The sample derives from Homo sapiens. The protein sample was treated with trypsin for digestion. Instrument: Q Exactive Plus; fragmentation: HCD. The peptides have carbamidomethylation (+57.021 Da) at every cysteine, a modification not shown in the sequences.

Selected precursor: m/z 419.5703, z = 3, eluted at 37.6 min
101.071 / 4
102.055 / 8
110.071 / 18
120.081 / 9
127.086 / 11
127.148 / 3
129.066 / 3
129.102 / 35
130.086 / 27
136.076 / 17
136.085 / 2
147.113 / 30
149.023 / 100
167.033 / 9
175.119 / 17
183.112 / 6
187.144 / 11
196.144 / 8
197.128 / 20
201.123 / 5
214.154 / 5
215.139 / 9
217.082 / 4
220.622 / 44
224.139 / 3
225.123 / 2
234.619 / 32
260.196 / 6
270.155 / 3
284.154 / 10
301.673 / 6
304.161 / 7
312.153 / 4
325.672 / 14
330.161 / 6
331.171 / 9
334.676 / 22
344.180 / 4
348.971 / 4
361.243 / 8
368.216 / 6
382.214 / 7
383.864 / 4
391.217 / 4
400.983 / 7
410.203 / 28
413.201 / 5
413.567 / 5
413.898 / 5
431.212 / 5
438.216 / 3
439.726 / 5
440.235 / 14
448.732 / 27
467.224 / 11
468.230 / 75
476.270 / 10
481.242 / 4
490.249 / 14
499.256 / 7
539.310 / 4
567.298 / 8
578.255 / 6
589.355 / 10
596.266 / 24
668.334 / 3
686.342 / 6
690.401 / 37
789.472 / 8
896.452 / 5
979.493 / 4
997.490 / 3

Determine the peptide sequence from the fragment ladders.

Precursor (3+) at m/z 419.5703: neutral mass 1255.689 Da.

y series read C-terminus first; origin at water plus a proton (19.018):
y1 147.113: +128.095 = K
y2 260.196: +113.083 = L/I
y3 361.243: +101.047 = T
y4 476.270: +115.027 = D
y5 589.355: +113.085 = L/I
y6 690.401: +101.046 = T
y7 789.472: +99.071 = V
MH+ minus the last y ion: 467.22 = residues left unassigned

b series, read from the N-terminus, starting from a proton (1.007):
b(n) 331.171: +330.164 = residues left unassigned
b(n) 468.230: +137.059 = H
b(n) 567.298: +99.068 = V
b(n) 896.452: +329.154 = residues left unassigned
Whole peptide (MH+, less water) minus the last b ion: 342.23 = residues left unassigned

These steps get as far as <330.164>HVTLDTLK, leaving the gaps open. Mass does not tell L from I, so L stands for either.

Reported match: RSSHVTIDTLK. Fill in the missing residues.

330.164 Da is RSS, whose residues add up to 330.165.
The peptide's calculated mass is 1255.688 Da.

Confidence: very high
Ion assignments:
- b4, 468.230
- y6, 690.401
- y1-H2O, 129.102
- b4(2+), 234.619
- y1, 147.113
- y1-NH3, 130.086
- b8(2+), 448.732
- b6(2+), 334.676
- int. TI-H2O, 197.128
- imm H, 110.071
- b6-H2O(2+), 325.672
- b9-H2O(2+), 490.249
- a4, 440.235
- int. TI-CO, 187.144
- y4, 476.270
- y5, 589.355
- b5(2+), 284.154
- b3, 331.171
- int. TI, 215.139
- y3, 361.243
- y7, 789.472
- b5, 567.298
- b9(2+), 499.256
- b7-H2O(2+), 382.214
- int. VT-H2O, 183.112
- y2, 260.196
- precursor-H2O(3+) iso1, 413.898
- int. TIDT, 431.212
- int. VT, 201.123
- b8, 896.452
- b8-H2O(2+), 439.726
- precursor-H2O(3+), 413.567
- int. DT, 217.082
- b9-H2O, 979.493
- b7(2+), 391.217